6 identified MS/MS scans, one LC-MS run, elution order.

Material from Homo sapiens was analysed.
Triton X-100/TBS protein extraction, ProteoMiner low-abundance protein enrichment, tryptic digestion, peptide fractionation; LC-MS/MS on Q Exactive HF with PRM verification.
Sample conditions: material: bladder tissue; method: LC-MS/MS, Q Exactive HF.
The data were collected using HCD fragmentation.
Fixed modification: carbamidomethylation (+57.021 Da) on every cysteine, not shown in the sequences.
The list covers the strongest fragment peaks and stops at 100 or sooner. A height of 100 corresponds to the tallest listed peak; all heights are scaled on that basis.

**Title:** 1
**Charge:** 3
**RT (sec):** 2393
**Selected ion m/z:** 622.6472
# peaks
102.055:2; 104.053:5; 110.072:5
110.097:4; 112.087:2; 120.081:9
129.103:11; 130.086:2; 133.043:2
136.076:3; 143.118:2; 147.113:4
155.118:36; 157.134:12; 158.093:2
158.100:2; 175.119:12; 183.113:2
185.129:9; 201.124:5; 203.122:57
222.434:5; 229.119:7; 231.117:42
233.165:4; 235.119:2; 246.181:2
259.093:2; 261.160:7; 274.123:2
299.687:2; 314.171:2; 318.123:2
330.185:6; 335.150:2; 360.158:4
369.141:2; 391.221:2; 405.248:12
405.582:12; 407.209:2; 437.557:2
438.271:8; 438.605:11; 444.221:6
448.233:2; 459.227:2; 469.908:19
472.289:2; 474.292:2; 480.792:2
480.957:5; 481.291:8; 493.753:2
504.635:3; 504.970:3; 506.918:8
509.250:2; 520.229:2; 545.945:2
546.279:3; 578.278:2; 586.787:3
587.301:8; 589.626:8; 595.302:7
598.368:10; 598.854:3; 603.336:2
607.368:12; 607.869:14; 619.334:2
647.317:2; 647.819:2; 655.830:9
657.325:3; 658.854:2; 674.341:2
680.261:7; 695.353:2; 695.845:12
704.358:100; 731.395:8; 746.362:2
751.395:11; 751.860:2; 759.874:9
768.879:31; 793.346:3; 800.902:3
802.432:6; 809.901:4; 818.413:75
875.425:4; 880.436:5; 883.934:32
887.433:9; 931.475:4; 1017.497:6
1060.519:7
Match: VMVEPHRHEGVFICR (99%)
Protein: rRNA 2'-O-methyltransferase fibrillarin (FBL, P22087)
Matched peaks: 704.358 y11^2+; 818.413 y13^2+; 203.122 a2; 231.117 b2; 883.934 y14^2+; 768.879 y12^2+; 695.845 y11-17^2+; 175.119 y1; 751.395 y6; 759.874 y12-18^2+; 655.830 y10^2+; 120.081 imm F; 589.626 y14^3+; 587.301 y9^2+; 229.119 internal VE; 595.302 y4; 261.160 internal FI; 1017.497 y8; 330.185 b3; 201.124 internal VE-28; 104.053 imm M; 880.436 y7; 110.072 imm H; 233.165 internal FI-28; 809.901 y13-17^2+; 360.158 internal MVE; 875.425 y14-17^2+; 586.787 b10^2+; 657.325 internal PHRHE; 546.279 y13^3+ isotope; 545.945 y13^3+; 647.819 y10-17^2+ isotope; 318.123 y2-17; 448.233 y3; 647.317 y10-17^2+; 335.150 y2; 391.221 internal PHR; 459.227 b4; 509.250 y8^2+; 695.353 y11-18^2+; 235.119 internal PH; 158.093 y1-17; 112.087 imm R-17; 102.055 imm E; 133.043 imm C(cam); 493.753 b8^2+; 274.123 internal IC; 578.278 y4-17

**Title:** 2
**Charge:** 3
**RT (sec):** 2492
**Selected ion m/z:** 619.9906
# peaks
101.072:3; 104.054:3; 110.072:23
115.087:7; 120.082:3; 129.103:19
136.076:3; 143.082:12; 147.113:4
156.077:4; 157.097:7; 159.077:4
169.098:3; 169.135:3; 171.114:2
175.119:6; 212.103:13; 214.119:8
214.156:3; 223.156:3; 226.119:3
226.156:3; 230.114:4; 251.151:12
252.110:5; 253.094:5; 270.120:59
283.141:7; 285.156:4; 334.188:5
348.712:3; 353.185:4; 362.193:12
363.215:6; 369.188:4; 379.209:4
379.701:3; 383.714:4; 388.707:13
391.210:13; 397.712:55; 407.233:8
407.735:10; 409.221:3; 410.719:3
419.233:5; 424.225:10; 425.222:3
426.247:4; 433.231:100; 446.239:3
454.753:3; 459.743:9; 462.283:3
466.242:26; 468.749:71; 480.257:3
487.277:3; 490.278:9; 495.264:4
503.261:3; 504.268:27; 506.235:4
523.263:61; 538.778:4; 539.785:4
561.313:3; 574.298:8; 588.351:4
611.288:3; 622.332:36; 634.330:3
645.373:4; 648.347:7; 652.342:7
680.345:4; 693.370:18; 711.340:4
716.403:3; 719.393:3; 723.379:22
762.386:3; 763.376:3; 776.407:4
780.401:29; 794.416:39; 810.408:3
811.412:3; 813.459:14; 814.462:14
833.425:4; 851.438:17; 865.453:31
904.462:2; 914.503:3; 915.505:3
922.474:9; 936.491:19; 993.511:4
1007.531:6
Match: LHQTTAAAAAAASAVGPVHN (99%)
Protein: Dual E2 ubiquitin-conjugating enzyme/E3 ubiquitin-protein ligase BIRC6 (BIRC6, Q9NR09)
Matched peaks: 433.231 b9^2+; 468.749 b10^2+; 523.263 y5; 270.120 y2; 397.712 b8^2+; 794.416 b8; 622.332 y6; 865.453 b9; 780.401 y8; 504.268 b11^2+; 466.242 y4; 110.072 imm H; 723.379 b7; 129.103 internal VG-28; 936.491 b10; 693.370 y7; 851.438 y9; 391.210 internal GPVH; 212.103 internal QT-18; 388.707 b8-18^2+; 362.193 b7^2+; 251.151 b2; 143.082 internal AA; 424.225 b9-18^2+; 459.743 b10-18^2+; 922.474 y10; 574.298 b13-18^2+; 214.119 internal AAA; 157.097 internal VG; 652.342 b6; 115.087 internal AA-28; 1007.531 b11; 252.110 y2-18; 253.094 y2-17; 334.188 internal PVH; 230.114 internal QT; 993.511 y11; 379.209 b3; 539.785 b12^2+; 159.077 internal AS; 495.264 b11-18^2+; 776.407 b8-18; 285.156 internal AAAA; 506.235 y5-17; 353.185 b7-18^2+; 833.425 y9-18; 369.188 y3; 101.072 imm Q; 480.257 b4; 634.330 b6-18; 763.376 y8-17; 762.386 y8-18; 223.156 a2; 171.114 internal AV; 904.462 y10-18

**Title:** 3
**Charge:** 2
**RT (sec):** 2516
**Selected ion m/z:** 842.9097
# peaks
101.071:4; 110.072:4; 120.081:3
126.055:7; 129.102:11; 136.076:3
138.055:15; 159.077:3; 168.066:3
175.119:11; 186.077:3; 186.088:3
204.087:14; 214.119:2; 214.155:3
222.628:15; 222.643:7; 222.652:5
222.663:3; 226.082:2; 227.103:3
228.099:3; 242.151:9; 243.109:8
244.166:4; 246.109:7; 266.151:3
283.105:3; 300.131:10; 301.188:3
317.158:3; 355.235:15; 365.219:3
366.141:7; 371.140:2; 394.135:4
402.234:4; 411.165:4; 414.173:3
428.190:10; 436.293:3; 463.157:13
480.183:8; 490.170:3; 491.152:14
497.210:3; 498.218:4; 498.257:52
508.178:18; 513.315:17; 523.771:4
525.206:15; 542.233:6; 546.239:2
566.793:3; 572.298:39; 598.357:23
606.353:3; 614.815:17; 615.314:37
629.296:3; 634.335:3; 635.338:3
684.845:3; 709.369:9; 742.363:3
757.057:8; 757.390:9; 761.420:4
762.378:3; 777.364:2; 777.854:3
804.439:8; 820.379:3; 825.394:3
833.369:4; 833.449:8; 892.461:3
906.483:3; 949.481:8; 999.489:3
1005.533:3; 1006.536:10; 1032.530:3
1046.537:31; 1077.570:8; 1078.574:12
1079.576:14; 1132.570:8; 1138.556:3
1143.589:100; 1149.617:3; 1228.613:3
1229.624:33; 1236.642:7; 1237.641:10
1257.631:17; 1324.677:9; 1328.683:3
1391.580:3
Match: GAGNQNPPGMYPVTGPK (99%)
Protein: Lipoma-preferred partner (LPP, Q93052)
Matched peaks: 1143.589 y11; 572.298 y11^2+; 1046.537 y10; 598.357 y6; 1257.631 y12; 525.206 b6-17; 129.102 y1-18; 428.190 b5; 300.131 b4; 949.481 y9; 243.109 internal AGN; 542.233 b6; 101.071 a2; 402.234 y4; 411.165 b5-17; 761.420 y7; 244.166 y2; 523.771 y10^2+; 301.188 y3; 136.076 imm Y; 892.461 y8; 414.173 internal GNQN; 283.105 b4-17; 186.088 b3; 546.239 internal PPGMY

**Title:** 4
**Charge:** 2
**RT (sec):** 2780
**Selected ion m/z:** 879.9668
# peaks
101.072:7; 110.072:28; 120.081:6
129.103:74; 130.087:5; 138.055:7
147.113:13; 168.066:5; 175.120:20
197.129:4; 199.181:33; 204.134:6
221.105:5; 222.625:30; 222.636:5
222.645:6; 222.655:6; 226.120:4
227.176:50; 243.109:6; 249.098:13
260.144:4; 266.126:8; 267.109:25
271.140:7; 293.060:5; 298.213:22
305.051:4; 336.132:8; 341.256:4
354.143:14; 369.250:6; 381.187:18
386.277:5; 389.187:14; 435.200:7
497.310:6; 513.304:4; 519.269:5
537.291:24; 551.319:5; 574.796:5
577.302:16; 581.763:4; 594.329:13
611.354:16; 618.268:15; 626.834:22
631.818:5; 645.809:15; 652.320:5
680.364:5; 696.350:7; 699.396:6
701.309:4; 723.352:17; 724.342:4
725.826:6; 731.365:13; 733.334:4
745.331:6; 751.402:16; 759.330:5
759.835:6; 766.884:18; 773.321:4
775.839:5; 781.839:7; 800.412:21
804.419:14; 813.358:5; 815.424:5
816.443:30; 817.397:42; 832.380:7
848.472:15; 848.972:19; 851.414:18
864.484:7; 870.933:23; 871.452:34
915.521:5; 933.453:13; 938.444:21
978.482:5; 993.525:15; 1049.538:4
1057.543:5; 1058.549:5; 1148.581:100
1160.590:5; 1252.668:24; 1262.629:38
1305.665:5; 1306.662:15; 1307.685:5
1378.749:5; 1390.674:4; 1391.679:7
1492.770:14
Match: LLAAQNPLSQADRPHQ (99%)
Protein: Splicing factor 3B subunit 4 (SF3B4, Q15427)
Matched peaks: 1148.581 y10; 227.176 b2; 1262.629 y11; 871.452 prec-17^2+; 199.181 a2; 110.072 imm H; 267.109 y2-17; 537.291 y4; 298.213 b3; 938.444 y8; 766.884 y14^2+; 381.187 y3; 851.414 y7; 723.352 y6; 611.354 b6; 731.365 y13^2+; 594.329 b6-17; 266.126 y2-18; 101.072 imm Q; 271.140 internal AAQ; 369.250 b4; 497.310 b5; 243.109 internal QN; 631.818 y11^2+; 574.796 y10^2+; 1378.749 b13; 652.320 y5; 341.256 a4; 1390.674 y12

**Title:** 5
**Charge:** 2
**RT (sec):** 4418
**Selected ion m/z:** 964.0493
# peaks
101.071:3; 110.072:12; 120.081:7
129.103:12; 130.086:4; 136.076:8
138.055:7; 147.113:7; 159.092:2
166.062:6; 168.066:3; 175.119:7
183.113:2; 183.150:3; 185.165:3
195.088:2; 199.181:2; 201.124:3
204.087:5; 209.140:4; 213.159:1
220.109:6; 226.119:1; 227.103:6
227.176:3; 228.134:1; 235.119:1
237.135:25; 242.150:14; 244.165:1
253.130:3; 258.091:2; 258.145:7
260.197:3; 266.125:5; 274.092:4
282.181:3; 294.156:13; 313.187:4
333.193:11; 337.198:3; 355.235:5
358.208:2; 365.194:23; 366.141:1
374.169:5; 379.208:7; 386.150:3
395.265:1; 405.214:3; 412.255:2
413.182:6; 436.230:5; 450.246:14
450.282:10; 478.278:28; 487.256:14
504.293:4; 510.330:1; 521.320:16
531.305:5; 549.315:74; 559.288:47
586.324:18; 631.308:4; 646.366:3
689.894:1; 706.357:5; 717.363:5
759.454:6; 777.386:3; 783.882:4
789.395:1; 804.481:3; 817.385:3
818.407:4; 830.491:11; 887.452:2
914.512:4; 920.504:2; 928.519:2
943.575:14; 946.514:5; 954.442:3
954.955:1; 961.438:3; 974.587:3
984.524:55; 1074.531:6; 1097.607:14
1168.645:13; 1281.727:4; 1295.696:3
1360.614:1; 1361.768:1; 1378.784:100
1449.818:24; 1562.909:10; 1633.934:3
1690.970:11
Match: VHGALAPLAIPSAAAAAAAAGR (99%)
Protein: Polypyrimidine tract-binding protein 1 (PTBP1, P26599)
Matched peaks: 1378.784 y16; 549.315 b6; 984.524 y12; 478.278 b5; 237.135 b2; 1449.818 y17; 365.194 b4; 521.320 a6; 1097.607 y13; 943.575 b10; 242.150 internal GAL; 294.156 b3; 1168.645 y14; 110.072 imm H; 1690.970 y20; 830.491 b9; 1562.909 y18; 450.282 a5; 175.119 y1; 379.208 internal HGAL; 759.454 b8; 531.305 b6-18; 266.125 internal HGA; 914.512 y21^2+; 209.140 a2; 1281.727 y15; 313.187 internal GALA; 282.181 internal LAP; 337.198 a4; 646.366 b7; 1633.934 y19; 195.088 internal HG; 689.894 y16^2+; 395.265 internal LAPL

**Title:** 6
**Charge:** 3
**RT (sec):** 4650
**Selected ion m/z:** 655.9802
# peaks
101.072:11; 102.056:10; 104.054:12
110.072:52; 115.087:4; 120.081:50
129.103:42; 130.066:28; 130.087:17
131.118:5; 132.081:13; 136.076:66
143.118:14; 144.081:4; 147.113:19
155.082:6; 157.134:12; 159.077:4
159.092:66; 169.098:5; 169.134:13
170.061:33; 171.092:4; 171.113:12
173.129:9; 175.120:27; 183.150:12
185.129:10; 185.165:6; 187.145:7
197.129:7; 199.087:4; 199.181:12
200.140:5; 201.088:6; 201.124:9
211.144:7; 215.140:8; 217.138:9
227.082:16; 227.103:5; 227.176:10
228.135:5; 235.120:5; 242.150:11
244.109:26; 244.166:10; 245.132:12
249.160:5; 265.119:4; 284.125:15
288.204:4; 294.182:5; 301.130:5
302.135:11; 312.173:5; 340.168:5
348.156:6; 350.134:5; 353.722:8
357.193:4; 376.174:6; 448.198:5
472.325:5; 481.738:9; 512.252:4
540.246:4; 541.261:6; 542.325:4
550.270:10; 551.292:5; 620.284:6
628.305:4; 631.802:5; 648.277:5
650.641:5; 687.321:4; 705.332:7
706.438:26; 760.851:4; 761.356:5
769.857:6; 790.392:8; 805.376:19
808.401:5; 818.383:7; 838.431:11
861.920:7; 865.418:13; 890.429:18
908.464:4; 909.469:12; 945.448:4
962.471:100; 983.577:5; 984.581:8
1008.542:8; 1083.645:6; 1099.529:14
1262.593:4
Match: WGLAEFYHPGQEYNVR (99%)
Matched peaks: 962.471 y8; 136.076 imm Y; 159.092 imm W; 110.072 imm H; 120.081 imm F; 175.120 y1; 244.109 b2; 805.376 y13^2+; 890.429 y15^2+; 143.118 internal GL-28; 1099.529 y9; 865.418 y7; 157.134 internal LA-28; 171.113 internal GL; 242.150 internal GLA; 101.072 imm Q; 185.129 internal LA; 550.270 y9^2+; 102.056 imm E; 481.738 y8^2+; 790.392 y6-18; 705.332 y11^2+; 861.920 y14^2+; 769.857 y12^2+; 348.156 internal AEF; 201.088 internal AE; 541.261 y9-18^2+; 155.082 internal PG; 301.130 internal YH; 808.401 y6; 235.120 internal HP; 448.198 internal FYH; 761.356 y12-18^2+ isotope; 631.802 y10^2+; 551.292 y4; 1262.593 y10; 357.193 b3; 760.851 y12-18^2+; 945.448 y8-17